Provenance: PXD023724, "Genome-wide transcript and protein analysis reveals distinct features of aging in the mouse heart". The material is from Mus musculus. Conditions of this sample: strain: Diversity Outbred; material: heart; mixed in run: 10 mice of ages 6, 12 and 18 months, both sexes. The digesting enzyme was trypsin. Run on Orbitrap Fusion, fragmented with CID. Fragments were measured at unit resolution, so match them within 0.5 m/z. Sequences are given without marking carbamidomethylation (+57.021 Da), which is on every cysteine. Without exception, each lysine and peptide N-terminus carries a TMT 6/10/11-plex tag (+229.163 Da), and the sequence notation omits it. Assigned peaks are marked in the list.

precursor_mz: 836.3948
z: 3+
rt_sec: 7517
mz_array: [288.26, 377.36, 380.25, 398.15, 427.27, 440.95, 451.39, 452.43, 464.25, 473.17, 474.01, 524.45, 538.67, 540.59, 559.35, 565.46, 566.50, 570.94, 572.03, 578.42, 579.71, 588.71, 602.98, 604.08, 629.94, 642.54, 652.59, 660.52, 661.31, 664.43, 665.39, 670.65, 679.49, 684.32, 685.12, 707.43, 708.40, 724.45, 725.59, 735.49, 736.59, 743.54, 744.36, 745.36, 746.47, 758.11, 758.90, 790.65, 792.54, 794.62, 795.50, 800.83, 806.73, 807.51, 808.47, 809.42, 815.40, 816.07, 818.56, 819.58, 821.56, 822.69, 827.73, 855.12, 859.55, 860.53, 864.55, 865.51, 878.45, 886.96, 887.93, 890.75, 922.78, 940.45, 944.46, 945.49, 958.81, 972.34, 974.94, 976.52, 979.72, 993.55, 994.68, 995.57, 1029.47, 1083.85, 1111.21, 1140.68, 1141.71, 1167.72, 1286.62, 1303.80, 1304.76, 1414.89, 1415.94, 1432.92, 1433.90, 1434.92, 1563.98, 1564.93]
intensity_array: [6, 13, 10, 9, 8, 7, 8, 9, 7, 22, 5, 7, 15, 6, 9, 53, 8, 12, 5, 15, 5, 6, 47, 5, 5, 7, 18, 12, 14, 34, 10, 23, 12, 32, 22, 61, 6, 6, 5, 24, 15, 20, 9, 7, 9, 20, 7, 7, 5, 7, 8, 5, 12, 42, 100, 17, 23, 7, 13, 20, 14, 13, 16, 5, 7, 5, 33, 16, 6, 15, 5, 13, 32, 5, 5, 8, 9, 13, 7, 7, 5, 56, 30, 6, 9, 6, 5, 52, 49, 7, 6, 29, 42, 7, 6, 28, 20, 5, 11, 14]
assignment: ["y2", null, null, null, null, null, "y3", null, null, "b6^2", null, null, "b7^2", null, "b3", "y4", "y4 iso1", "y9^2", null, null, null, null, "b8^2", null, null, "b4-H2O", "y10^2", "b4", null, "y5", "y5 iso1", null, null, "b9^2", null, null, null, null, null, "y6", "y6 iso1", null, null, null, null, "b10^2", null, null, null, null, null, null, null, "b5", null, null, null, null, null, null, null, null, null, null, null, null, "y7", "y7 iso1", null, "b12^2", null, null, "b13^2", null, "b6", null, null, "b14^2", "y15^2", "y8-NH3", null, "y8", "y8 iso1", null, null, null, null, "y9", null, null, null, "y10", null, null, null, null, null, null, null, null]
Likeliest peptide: SIETM(+15.99)HMEYFEEAVNYLR
Confidence in the match: confident
Modifications: oxidation on M5
Elemental formula: C108[13C]4H168N25[15N]O35S2
Mass error: -3.4 ppm
Protein match: Acyl-coenzyme A thioesterase 2, mitochondrial (Acot2, Q9QYR9)
Precursor neutral mass: 2506.163 Da
Order not fixed by the main ion series: S1-E3, L17-R18